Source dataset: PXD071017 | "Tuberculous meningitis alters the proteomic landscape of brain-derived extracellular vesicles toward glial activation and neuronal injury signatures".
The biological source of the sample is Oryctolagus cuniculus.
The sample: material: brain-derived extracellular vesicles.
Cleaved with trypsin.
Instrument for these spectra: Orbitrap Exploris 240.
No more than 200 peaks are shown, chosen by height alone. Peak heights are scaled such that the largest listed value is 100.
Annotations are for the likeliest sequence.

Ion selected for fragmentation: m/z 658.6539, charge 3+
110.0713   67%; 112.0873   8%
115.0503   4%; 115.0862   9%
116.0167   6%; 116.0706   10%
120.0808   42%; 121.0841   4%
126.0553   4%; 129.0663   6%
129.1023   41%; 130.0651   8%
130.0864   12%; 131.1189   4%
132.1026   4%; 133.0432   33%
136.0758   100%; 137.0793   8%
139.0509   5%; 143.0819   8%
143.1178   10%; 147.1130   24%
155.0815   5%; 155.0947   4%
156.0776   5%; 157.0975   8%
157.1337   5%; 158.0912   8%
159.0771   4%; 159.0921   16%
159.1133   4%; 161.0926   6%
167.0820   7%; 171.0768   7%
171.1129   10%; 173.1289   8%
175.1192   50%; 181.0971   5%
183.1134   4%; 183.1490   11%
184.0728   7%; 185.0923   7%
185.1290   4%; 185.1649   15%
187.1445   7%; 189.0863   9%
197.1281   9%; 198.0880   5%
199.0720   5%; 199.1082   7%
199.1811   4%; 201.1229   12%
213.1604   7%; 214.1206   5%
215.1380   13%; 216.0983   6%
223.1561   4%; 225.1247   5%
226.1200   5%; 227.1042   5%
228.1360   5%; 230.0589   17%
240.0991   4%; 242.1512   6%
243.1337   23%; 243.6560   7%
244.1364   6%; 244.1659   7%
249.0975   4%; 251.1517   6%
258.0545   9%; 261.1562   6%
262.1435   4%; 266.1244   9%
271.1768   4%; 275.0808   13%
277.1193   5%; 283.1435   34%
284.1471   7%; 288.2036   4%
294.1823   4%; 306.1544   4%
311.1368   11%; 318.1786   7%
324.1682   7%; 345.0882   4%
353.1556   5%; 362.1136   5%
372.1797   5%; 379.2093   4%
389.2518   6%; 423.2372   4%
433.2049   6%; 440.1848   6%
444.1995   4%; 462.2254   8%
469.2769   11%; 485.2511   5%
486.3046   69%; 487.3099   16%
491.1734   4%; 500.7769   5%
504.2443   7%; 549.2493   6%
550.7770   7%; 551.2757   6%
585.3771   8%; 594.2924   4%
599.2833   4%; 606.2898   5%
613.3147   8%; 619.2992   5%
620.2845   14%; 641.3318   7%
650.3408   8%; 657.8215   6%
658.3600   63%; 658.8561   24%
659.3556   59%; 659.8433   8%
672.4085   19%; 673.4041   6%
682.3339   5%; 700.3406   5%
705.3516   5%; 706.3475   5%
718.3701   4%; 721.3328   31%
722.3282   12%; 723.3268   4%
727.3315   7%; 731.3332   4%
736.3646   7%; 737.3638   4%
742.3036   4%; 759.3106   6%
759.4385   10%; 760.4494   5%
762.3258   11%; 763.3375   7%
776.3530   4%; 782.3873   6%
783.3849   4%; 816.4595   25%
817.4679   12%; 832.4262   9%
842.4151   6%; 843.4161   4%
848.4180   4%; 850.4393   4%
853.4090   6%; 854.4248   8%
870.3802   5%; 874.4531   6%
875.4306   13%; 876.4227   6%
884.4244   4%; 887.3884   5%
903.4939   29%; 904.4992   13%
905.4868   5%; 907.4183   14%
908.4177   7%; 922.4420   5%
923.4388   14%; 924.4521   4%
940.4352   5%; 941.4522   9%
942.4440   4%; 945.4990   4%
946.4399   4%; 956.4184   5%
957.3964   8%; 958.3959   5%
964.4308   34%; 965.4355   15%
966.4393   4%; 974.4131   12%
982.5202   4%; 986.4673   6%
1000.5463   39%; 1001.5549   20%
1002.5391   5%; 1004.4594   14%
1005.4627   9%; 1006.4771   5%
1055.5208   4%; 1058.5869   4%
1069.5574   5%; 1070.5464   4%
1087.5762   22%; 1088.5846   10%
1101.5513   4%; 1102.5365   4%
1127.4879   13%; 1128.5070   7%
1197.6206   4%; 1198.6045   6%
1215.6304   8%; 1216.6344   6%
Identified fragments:
ion	m/z
y4	486.3046
imm(H)	110.0713
y1	175.1192
imm(F)	120.0808
y10	1000.5463
a1	133.0432
y9	903.4939
y8	816.4595
y11	1087.5762
y10 M+1	1001.5549
y6	672.4085
y4 M+1	487.3099
b2	275.0808
y9 M+1	904.4992
b8	974.4131
y8 M+1	817.4679
y4-NH3	469.2769
y11 M+1	1088.5846
y7	759.4385
b2-NH3	258.0545
y5	585.3771
b8-NH3	957.3964
y1-NH3	158.0912
imm(R-NH3)	112.0873
y12	1215.6304
y4++	243.6560
y3	389.2518
y12 M+1	1216.6344
y12-NH3	1198.6045
y10++	500.7769
b7	887.3884
HQS internal	353.1556
b8-NH3 M+1	958.3959
b3	362.1136
y11-H2O	1069.5574
SFLH internal	485.2511
b7++	444.1995
y11-NH3	1070.5464
y2	288.2036
b6-NH3	742.3036
imm(F) M+1	121.0841
b3-NH3	345.0882
LHQ internal	379.2093
y16++	850.4393
b4-H2O	491.1734
y12-H2O	1197.6206
y2-NH3	271.1768
ID: C(cam)NSFLHQSPSGSSVPTLR
Confidence: 0.99
Modified residues: carbamidomethylation on C1 | Molecular formula: C83H132N26O28S | Theoretical neutral mass: 1972.9425 Da | Backbone bonds with an ion: 14 of 17 | Source protein: Actin cross-linking family 7 (MACF1, A0A5F9DUI0) | Species: Oryctolagus cuniculus | Neutral mass: 1972.940 Da | Order not fixed by the main ion series: C1-N2, F4-H6